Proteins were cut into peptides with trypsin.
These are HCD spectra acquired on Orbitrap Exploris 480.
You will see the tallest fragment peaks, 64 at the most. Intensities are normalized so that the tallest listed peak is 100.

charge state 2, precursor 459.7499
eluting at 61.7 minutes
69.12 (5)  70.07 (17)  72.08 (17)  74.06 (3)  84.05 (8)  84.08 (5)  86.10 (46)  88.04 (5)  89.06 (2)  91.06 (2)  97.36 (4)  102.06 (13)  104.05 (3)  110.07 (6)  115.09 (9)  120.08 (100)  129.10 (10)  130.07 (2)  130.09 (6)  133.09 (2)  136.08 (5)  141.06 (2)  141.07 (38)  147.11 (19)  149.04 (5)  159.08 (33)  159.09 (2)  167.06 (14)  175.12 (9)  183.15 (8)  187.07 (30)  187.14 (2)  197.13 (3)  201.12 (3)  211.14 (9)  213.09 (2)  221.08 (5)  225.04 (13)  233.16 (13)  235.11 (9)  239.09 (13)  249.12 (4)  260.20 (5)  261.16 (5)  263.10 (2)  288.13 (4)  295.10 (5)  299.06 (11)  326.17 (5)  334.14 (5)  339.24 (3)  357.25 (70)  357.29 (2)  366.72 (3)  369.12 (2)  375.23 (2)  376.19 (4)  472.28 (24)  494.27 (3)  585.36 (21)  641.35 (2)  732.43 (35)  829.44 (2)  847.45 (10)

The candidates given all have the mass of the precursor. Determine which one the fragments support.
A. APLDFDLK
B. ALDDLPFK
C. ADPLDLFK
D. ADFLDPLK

D. A count of matched b and y ions gives 3 for A, 2 for B, 5 for C and 10 for D.

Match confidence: 99%
Ions assigned: 70.07 imm. P; 84.08 imm. K-NH3; 86.10 imm. L/I; 88.04 imm. D; 120.08 imm. F; 129.10 y1-H2O+; 130.09 y1-NH3+; 147.11 y1+; 159.08 a2+; 183.15 internal-PL-CO; 187.07 b2+; 211.14 internal-PL; 213.09 internal-DP; 233.16 internal-FL-CO; 235.11 internal-DF-CO; 260.20 y2+; 261.16 internal-FL; 263.10 internal-DF; 326.17 internal-LDP; 334.14 b3+; 339.24 y3-H2O+; 357.25 y3+; 366.72 y6++; 376.19 internal-DFL; 472.28 y4+; 585.36 y5+; 732.43 y6+; 829.44 y7-H2O+; 847.45 y7+